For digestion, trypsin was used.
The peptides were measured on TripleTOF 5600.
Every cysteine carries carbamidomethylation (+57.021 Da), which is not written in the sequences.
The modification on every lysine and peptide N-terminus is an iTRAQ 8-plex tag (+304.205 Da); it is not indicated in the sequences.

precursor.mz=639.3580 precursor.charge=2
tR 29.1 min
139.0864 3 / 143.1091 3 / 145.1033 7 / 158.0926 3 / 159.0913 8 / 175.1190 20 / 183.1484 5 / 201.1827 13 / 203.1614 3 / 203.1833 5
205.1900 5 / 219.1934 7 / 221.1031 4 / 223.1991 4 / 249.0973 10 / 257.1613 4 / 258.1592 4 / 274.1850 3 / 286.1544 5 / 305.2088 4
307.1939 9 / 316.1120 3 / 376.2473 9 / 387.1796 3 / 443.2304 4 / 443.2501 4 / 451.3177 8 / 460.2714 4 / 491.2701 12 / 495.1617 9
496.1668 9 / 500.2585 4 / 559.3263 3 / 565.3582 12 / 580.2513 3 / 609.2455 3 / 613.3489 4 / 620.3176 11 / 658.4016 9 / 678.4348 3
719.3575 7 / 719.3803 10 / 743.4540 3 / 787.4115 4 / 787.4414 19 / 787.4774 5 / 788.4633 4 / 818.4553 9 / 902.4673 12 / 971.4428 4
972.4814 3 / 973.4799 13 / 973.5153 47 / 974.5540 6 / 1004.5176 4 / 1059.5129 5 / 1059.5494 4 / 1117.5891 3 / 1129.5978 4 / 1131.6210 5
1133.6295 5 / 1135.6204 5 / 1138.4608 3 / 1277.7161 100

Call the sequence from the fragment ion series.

The neutral mass is 1276.701 Da for the 2+ precursor at m/z 639.3580.

From a start of water plus a proton (19.018), the y ions read from the C-terminal end:
y1 175.1190: +156.1012 = R
y2 274.1850: +99.0660 = V
y3 460.2714: +186.0864 = W
y4 559.3263: +99.0549 = V
y5 658.4016: +99.0753 = V
y6 787.4414: +129.0398 = E
y7 902.4673: +115.0259 = D
Difference between MH+ and the last y ion: 375.24 = A with the terminal +304.21

The b series is read from the N-terminus and starts from a proton (1.007):
b1 376.2473: +375.2400 = A with the terminal +304.21
b2 491.2701: +115.0228 = D
b3 620.3176: +129.0475 = E
b4 719.3803: +99.0627 = V
b5 818.4553: +99.0750 = V
b6 1004.5176: +186.0623 = W
Whole peptide (MH+, less water) minus the last b ion: 255.18 = maybe R + V; order not shown

The match is ADEVVWVR (calculated mass 1276.708 Da).

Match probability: 99%
Peaks accounted for: 158.0926 = y1-NH3, 159.0913 = imm W, 175.1190 = y1, 257.1613 = y2-NH3, 274.1850 = y2, 305.2088 = cleaved tag, 376.2473 = b1, 443.2304 = y7-NH3++, 460.2714 = y3, 491.2701 = b2, 559.3263 = y4, 620.3176 = b3, 658.4016 = y5, 719.3803 = b4, 787.4414 = y6, 818.4553 = b5, 902.4673 = y7, 1004.5176 = b6